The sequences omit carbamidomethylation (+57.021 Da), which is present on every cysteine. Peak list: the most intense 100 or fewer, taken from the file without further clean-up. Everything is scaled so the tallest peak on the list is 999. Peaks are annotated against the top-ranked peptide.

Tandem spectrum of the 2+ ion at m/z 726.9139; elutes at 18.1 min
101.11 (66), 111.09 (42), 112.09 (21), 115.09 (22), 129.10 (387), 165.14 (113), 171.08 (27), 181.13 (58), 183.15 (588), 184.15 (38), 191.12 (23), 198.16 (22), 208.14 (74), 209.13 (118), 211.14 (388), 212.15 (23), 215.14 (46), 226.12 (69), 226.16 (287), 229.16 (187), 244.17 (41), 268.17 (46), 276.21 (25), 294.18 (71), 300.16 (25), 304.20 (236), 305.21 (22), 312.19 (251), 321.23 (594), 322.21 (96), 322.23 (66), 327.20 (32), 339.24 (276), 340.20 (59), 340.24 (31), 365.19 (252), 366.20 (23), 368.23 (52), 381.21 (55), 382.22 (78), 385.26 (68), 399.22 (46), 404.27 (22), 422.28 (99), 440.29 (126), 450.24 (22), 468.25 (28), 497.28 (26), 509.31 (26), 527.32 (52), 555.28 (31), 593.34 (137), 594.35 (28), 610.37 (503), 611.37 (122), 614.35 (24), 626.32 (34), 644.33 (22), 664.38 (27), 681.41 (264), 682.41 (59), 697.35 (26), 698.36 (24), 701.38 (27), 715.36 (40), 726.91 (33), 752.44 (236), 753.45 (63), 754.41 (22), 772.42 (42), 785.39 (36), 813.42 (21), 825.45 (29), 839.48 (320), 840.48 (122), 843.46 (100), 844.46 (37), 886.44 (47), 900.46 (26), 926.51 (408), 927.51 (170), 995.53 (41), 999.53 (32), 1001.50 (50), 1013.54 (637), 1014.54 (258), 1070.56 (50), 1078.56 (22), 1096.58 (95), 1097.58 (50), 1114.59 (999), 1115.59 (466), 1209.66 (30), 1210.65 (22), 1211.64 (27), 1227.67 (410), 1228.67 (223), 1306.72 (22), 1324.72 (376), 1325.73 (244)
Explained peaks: y2 +PI at 229.16; y3 +R at 385.26; y5 +PQ at 610.37; y6 +A at 681.41; y7 +A at 752.44; y8 +S at 839.48; y9 +S at 926.51; y10 +S at 1013.54; y11 +T at 1114.59; y12 +L at 1227.67; y13 +P at 1324.72; b2 +KP at 226.16; b3 +L at 339.24; b4 +T at 440.29; b5 +S at 527.32; b6 +S at 614.35; b7 +S at 701.38; b8 +A at 772.42; b9 +A at 843.46; y2-H2O at 211.14; y3-NH3 at 368.23; y5-NH3 at 593.34; y6-NH3 at 664.38; y10-H2O at 995.53; y11-H2O at 1096.58; y12-H2O at 1209.66; y13-H2O at 1306.72; b2-H2O at 208.14; b2-NH3 at 209.13; b3-H2O at 321.23; b3-NH3 at 322.21; b4-H2O at 422.28; b5-H2O at 509.31; b8-H2O at 754.41; b9-H2O at 825.45; a1 at 101.11; a2 at 198.16; parent++ at 726.91; int LT at 215.14; int PQ at 226.12; int PLT-H2O at 294.18; int PLT at 312.19; int PQR at 382.22; int PLTS at 399.22; imm(R-NH3) at 112.09; y2-H2O 13C at 212.15; b3-H2O 13C at 322.23; b3 13C at 340.24; y5-NH3 13C at 594.35; y5 13C at 611.37; y6 13C at 682.41; y7 13C at 753.45; y8 13C at 840.48; b9 13C at 844.46; y9 13C at 927.51; y10 13C at 1014.54; y11-H2O 13C at 1097.58; y11 13C at 1115.59; y12 13C at 1228.67; y13 13C at 1325.73
Candidate sequences:
1. KPLTSSSAAPQRPI: confident
Chemical formula: C63H109N19O20 | Calculated monoisotopic mass: 1451.8096 Da | Error: +2.5 ppm | Matched intensity: 78% | Bond coverage: 11 of 13 | Residues the ladder does not order: P10-Q11, P13-I14

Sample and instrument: This one is from Homo sapiens. Sample details: clinical group: histologically normal; time: adult; material: monocytes; extract: basic reversed-phase peptide fractionation; method: basic reversed-phase fractionation, LTQ Orbitrap Velos; fraction: 14. The experiment used HCD for fragmentation.